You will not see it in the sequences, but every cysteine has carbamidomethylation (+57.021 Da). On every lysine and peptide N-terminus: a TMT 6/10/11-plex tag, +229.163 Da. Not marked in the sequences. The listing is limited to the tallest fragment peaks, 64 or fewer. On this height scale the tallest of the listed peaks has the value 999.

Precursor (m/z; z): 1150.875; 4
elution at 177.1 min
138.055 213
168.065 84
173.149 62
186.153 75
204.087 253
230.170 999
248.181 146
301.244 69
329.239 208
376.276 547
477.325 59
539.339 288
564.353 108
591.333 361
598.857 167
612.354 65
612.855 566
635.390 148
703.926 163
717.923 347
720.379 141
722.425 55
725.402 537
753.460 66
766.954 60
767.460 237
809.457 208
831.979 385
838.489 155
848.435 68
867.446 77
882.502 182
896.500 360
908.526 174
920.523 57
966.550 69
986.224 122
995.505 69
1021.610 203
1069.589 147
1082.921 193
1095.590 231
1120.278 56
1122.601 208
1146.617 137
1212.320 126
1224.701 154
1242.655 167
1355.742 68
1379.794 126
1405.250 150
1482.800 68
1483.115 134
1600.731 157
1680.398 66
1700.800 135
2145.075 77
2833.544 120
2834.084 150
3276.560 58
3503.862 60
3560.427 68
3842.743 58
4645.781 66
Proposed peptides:
1. VFDEFKPLVEEPQNLIKQNCELFEQLGEYK, very strong, 99%
PTMs: only the fixed ones
Elemental formula: C200[13C]16H335N43[15N]4O60S
Calculated monoisotopic mass: 4599.4746 Da
Matched intensity: 59%
Bonds covered: 18 of 29
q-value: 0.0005
Source protein: Albumin (ALB, P02768)
Position in protein: 397-426
Measured neutral mass: 4599.471 Da
Residues whose order the peaks leave open: F2-D3, P7-L8, P12-N19, C20-E21, G27-E28
Identified fragments:
230.17,cleaved tag
301.24,a(1)
329.24,b(1)
376.28,y(1)
539.34,y(2)
591.33,b(3)
612.86,b(6)++
717.92,b(8)++
720.38,b(4)
725.40,y(4)
767.46,b(9)++
831.98,b(10)++
838.49,y(5)
867.45,b(5)
896.50,b(11)++
966.55,y(6)
986.22,b(19)+++
1095.59,y(7)
1120.28,b(22)+++
1146.62,precursor-NH3++++
1212.32,b(24)+++
1224.70,b(6)
1242.66,y(8)
1355.74,y(9)
1405.25,y(19)++
1680.40,y(24)-NH3++

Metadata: Taxonomy: Homo sapiens. The digestion used trypsin. The instrument was Q Exactive, and the fragmentation method was HCD.